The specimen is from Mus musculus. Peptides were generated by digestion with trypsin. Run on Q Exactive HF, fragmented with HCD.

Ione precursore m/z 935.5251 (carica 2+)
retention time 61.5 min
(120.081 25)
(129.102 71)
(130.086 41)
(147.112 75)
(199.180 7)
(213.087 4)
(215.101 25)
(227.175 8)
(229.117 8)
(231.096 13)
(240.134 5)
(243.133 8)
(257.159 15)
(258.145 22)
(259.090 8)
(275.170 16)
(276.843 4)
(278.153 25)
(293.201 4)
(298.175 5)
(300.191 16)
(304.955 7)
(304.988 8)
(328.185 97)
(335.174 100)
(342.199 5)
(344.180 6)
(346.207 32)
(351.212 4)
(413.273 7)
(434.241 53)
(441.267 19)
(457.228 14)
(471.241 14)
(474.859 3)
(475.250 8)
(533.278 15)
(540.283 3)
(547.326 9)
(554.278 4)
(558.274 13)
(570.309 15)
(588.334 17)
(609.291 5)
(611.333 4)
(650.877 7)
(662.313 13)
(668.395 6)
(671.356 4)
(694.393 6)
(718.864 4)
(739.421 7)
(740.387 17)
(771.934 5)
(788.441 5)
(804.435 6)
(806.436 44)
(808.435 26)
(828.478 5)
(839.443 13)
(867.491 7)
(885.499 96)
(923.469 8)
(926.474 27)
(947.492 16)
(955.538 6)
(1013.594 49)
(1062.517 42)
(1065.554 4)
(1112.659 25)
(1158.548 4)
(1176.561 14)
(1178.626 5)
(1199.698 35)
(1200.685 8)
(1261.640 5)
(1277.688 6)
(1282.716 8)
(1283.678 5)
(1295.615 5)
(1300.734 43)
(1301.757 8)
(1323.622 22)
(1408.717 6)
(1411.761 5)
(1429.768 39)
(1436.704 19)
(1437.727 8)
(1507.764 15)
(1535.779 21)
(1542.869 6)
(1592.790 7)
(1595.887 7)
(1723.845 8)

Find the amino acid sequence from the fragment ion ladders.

Precursor record: m/z 935.5251 | charge 2+ | neutral mass 1869.036 Da.

In the y series, reading runs from the C-terminus and begins at water plus a proton (19.018):
y1 147.112: +128.094 = K
y2 275.170: +128.058 = Q
y3 346.207: +71.037 = A
y4 475.250: +129.043 = E
y5 588.334: +113.084 = L/I
y7 788.441: +200.107 = a gap consistent with L/I + S, or T + V
y8 885.499: +97.058 = P
y9 1013.594: +128.095 = K
y10 1112.659: +99.065 = V
y11 1199.698: +87.039 = S
y12 1300.734: +101.036 = T
y13 1429.768: +129.034 = E
y14 1542.869: +113.101 = L/I
From the last y ion up to MH+: 327.17 = a gap of unknown composition

b series, N-terminal residue first, counted from a proton (1.007):
b2 215.101: +214.094 = a gap consistent with D + V
b3 328.185: +113.084 = L/I
b4 441.267: +113.082 = L/I
b5 570.309: +129.042 = E
b6 671.356: +101.047 = T
b ion 1282.716: +611.360 = a gap of unknown composition
b ion 1595.887: +313.171 = a gap of unknown composition
MH+ minus water minus the last b ion: 256.15 = a gap consistent with K + Q

Reading, N- to C-terminus: <gap 214.094>LLETSVKP<gap 200.107>LEAQK (unresolved stretches are given as masses). Mass does not tell L from I, so L stands for either.

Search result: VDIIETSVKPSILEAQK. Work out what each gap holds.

VD accounts for the 214.094 gap (calc. 214.095).
SI accounts for the 200.107 gap (calc. 200.116).
The whole peptide comes to 1869.046 Da, against 1869.036 measured.

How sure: very high
Assignments:
y1	147.112
y2	275.170
y3	346.207
y4	475.250
y5	588.334
y7	788.441
y8	885.499
y9	1013.594
y10	1112.659
y11	1199.698
y12	1300.734
y12^2	650.877
y13	1429.768
y14	1542.869
y14^2	771.934
y15^2	828.478
b2	215.101
b3	328.185
b4	441.267
b5	570.309
b6	671.356
b12	1282.716
b15	1595.887
y1-18	129.102
y1-17	130.086
y2-18	257.159
y2-17	258.145
y8-18	867.491
y8-18^2	434.241
y13-18	1411.761
b7-18	740.387
b8-18	839.443
a3	300.191
a4	413.273
internal II-28	199.180
internal ET-18	213.087
internal II	227.175
internal DI	229.117
internal ET	231.096
internal IE	243.133
internal PSI	298.175
internal DII	342.199
internal IET	344.180
internal DIIE	471.241
internal PSILEA	611.333